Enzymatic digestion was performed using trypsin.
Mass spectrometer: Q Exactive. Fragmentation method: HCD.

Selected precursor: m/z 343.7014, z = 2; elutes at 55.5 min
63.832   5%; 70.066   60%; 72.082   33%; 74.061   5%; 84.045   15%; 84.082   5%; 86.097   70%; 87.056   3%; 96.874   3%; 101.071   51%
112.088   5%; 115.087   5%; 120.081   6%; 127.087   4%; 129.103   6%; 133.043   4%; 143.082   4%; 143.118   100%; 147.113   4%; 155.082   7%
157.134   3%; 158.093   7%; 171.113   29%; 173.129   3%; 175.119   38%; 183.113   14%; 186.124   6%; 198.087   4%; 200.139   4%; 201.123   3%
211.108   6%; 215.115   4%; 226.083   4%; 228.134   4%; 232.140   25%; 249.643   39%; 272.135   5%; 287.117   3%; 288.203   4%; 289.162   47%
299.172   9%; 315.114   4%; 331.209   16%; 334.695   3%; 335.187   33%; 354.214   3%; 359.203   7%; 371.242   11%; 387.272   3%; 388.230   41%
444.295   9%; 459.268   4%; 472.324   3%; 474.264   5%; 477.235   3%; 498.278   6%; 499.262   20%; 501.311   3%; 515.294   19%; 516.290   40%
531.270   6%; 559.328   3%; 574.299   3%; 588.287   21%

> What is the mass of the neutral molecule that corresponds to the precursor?
(m/z − 1.00728) × 2 = 685.388 Da.

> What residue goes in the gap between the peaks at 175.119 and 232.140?
For a gap of 57.021, the match is glycine (G), with residue mass 57.021.

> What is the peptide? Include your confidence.
GLQVGGR
Conf.: 0.98

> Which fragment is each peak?
143.118 = a2; 86.097 = Imm-L/I; 101.071 = Imm-Q; 289.162 = y3; 388.230 = y4; 516.290 = y5; 175.119 = y1; 72.082 = Imm-V; 335.187 = p-NH3^2+; 171.113 = b2; 232.140 = y2; 499.262 = y5-NH3; 84.045 = Imm-Q-NH3; 299.172 = b3; 158.093 = y1-NH3; 112.088 = Imm-R-NH3; 272.135 = y3-NH3; 228.134 = int QV; 200.139 = int QV-CO; 215.115 = y2-NH3; 334.695 = p-H2O^2+